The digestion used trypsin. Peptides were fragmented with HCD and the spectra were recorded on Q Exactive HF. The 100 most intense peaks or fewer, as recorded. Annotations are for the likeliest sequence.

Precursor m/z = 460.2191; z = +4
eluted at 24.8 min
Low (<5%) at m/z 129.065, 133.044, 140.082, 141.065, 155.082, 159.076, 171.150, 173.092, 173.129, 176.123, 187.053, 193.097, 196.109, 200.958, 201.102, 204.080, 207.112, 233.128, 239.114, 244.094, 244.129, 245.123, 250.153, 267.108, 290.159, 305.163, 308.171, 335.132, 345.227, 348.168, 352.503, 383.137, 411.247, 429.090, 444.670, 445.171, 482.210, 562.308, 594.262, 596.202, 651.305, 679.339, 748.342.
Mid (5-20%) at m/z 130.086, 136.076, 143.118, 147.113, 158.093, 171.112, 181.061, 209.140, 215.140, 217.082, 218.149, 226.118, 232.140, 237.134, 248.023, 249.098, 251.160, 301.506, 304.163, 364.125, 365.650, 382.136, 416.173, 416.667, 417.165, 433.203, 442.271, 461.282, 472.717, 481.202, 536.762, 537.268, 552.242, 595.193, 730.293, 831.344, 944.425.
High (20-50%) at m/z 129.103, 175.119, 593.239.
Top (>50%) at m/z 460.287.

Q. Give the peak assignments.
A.
- y(1), 175.119
- y(2), 304.163
- y(3), 433.203
- y(4), 593.239
- y(5), 730.293
- y(5) 2+, 365.650
- y(6), 831.344
- y(6) 2+, 416.173
- y(7), 944.425
- y(7) 2+, 472.717
- y(8) 2+, 536.762
- y(11) 2+, 679.339
- b(3), 382.136
- b(4), 481.202
- b(5), 552.242
- b(6), 651.305
- y(1)-NH3, 158.093
- b(3)-H2O, 364.125
- a(2), 217.082
- int(VA-CO), 143.118
- int(VA), 171.112
- int(HV-CO), 209.140
- int(IT), 215.140
- int(HV), 237.134
- int(TH), 239.114
- int(DK), 244.129
- int(EH-H2O), 249.098
- int(EH), 267.108
- int(HVA), 308.171
- immonium C(cam), 133.044
- y(1) isotope, 176.123
- y(2) isotope, 305.163
- b(3) isotope, 383.137
- b(4) isotope, 482.210
- y(8) 2+ isotope, 537.268

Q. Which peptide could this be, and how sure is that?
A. DEHVAVDKITHC[Carbamidomethyl]EER
Chance of being right: 99%